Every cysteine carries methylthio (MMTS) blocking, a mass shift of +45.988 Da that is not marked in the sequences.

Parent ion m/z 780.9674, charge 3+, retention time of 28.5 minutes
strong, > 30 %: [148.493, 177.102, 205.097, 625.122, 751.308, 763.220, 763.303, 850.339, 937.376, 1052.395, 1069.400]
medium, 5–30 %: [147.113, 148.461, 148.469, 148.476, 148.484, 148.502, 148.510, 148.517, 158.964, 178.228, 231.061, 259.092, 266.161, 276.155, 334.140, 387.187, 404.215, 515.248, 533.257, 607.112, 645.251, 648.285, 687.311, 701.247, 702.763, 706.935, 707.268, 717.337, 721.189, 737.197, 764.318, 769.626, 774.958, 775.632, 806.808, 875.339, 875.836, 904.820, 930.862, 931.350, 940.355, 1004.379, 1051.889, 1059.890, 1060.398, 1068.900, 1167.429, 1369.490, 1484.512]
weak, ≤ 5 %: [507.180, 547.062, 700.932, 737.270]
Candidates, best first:
1. GFEEEHKDSDDDSSDDEQEK | 0.99
Elemental formula: C92H133N25O47
Monoisotopic mass: 2339.8786 Da
Mass error: +0.8 ppm
Explained intensity: 56%
Bonds covered: 16 of 19
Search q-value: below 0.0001
Taxon: Mus musculus
Precursor neutral mass: 2339.880 Da
Order not shown by the fragments: G1-F2, S9-D10
Peaks accounted for: y1+ = 147.113, a2+ = 177.102, b2+ = 205.097, internal-DD = 231.061, internal-EE = 259.092, internal-HK = 266.161, y2+ = 276.155, b3+ = 334.140, y3-NH3+ = 387.187, y3+ = 404.215, y4-H2O+ = 515.248, y4+ = 533.257, b11++ = 645.251, y5+ = 648.285, b12++ = 702.763, b13-H2O++ = 737.270, y6+ = 763.303, p-H2O+++ = 774.958, y14++ = 806.808, y7+ = 850.339, y15++ = 875.339, b16++ = 904.820, y16-H2O++ = 930.862, y16-NH3++ = 931.350, y8+ = 937.376, y17++ = 1004.379, y9+ = 1052.395, y18-H2O++ = 1059.890, y18-NH3++ = 1060.398, y18++ = 1068.900, y18++ M+1 = 1069.400, y10+ = 1167.429, y12+ = 1369.490, y13+ = 1484.512

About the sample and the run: The sample under study is from Mus musculus. Proteolytic enzyme: trypsin. Fragment ions were generated by HCD.